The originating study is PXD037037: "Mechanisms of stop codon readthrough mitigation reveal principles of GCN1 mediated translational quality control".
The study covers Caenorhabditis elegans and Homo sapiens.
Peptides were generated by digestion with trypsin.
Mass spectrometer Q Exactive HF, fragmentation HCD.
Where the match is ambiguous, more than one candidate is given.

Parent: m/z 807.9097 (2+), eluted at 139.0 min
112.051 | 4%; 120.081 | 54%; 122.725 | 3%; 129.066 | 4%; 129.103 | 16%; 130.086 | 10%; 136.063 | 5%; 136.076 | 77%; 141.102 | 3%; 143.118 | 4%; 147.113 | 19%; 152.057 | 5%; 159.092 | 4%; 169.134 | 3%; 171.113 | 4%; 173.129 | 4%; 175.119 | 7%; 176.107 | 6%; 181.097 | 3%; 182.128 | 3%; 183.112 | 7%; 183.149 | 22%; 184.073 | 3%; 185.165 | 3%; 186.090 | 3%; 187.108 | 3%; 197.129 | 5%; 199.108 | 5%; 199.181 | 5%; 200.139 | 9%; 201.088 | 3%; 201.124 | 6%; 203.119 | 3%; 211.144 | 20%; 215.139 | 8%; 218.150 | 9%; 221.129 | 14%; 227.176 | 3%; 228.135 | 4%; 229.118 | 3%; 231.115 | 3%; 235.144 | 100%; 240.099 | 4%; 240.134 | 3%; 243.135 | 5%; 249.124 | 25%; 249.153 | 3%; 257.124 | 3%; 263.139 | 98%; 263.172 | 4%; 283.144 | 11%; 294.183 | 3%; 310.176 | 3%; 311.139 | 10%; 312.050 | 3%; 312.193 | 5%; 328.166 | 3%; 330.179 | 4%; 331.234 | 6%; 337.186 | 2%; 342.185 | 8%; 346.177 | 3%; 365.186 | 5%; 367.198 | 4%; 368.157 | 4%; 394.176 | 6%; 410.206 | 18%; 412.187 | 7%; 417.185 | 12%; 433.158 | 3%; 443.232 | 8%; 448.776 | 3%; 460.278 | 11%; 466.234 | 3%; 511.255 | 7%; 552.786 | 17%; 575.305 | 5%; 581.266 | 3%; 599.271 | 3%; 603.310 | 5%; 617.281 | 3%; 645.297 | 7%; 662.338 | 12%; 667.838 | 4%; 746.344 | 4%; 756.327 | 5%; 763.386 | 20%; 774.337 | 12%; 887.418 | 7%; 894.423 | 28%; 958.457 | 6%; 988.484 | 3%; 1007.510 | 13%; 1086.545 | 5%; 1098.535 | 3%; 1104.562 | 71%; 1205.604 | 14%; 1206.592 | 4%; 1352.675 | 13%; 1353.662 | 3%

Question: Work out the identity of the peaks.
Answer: 147.11 is y1, 218.15 is y2, 331.23 is y3, 460.28 is y4, 575.31 is y5, 662.34 is y6, 763.39 is y7, 894.42 is y8, 1007.51 is y9, 1104.56 is y10, 552.79 is y10^2, 1205.60 is y11, 603.31 is y11^2, 1352.68 is y12, 263.14 is b2, 410.21 is b3, 511.26 is b4, 129.10 is y1-18, 130.09 is y1-17, 200.14 is y2-18, 201.12 is y2-17, 1086.55 is y10-18, 667.84 is y12-18^2, 235.14 is a2, 171.11 is internal-TP-28, 181.10 is internal-TP-18, 183.15 is internal-PL-28, 199.11 is internal-TP, 211.14 is internal-PL, 215.14 is internal-EL-28, 221.13 is internal-FT-28, 231.12 is internal-FT-18, 243.14 is internal-EL, 249.12 is internal-FT, 283.14 is internal-YF-28, 294.18 is internal-TPL-18, 311.14 is internal-YF, 312.19 is internal-TPL, 328.17 is internal-FTP-18, 342.19 is internal-PLM, 346.18 is internal-FTP, 394.18 is internal-YFT-18, 412.19 is internal-YFT, 433.16 is internal-TSDE, 443.23 is internal-TPLM, 645.30 is internal-PLMTSD, 120.08 is Imm-F, 136.08 is Imm-Y

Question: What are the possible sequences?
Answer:
- VYFTPLMTSDELAK [0.99]

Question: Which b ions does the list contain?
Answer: b2, b3 and b4.

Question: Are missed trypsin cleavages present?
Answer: None were missed.

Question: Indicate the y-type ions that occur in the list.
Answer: y1, y2, y3, y4, y5, y6, y7, y8, y9, y10, y11 and y12.

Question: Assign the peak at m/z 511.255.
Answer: m/z 511.255 = b4; the first 4 residues (VYFT), charge 1+.